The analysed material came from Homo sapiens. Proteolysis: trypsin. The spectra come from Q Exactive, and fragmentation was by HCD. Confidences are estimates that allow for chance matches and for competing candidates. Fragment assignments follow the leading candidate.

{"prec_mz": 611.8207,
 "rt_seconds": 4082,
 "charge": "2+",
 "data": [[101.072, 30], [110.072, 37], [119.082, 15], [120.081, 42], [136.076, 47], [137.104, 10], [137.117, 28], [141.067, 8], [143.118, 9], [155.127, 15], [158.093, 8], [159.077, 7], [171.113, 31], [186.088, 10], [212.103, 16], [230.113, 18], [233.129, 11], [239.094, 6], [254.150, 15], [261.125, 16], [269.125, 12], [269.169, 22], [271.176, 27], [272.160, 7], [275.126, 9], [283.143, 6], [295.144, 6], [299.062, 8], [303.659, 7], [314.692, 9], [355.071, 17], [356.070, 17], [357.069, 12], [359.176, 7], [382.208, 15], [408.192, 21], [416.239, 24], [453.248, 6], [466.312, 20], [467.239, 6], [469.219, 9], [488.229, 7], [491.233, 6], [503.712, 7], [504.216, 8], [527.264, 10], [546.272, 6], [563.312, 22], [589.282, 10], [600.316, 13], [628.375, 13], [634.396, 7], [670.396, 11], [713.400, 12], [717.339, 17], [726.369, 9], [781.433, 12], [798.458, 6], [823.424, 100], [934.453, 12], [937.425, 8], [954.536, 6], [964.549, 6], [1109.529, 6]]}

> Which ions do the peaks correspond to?
101.07 is imm(Q), 120.08 is imm(F), 136.08 is imm(Y), 137.12 is y1-H2O, 143.12 is a2, 155.13 is y1, 171.11 is b2, 254.15 is b3-H2O, 269.17 is y2, 272.16 is b3, 382.21 is b4-H2O, 408.19 is internal PYF, 416.24 is y3, 546.27 is y4-NH3, 563.31 is y4, 726.37 is y5, 823.42 is y6, 934.45 is y7-NH3

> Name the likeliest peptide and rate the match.
- LGTQPYFFNK(+8.01) [confident]

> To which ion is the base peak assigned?
The ion y6 accounts for m/z 823.424: the last 6 residues (PYFFNK), charge 1+.

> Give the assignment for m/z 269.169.
mz=269.169; ion=y2; description=the last 2 residues (NK), charge 1+